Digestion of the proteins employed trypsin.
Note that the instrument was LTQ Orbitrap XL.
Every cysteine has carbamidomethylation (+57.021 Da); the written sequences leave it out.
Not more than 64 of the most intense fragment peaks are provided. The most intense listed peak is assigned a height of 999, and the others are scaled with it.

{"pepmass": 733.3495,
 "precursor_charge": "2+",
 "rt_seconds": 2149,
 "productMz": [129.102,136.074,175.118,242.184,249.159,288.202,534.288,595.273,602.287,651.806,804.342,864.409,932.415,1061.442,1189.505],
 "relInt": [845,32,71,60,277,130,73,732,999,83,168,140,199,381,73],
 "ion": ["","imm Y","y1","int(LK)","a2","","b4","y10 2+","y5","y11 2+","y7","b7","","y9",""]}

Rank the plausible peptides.
YLKEQSDPENSR
P(correct): 0.99
Competing matches: nothing close

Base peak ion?
mz=602.287; ion=y5; description=the last 5 residues (PENSR), charge 1+

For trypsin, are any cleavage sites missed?
No cut occurred after K3, so the count is 1.

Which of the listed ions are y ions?
y1, y5, y7, y9, y10 and y11.

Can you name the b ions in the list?
b4 and b7.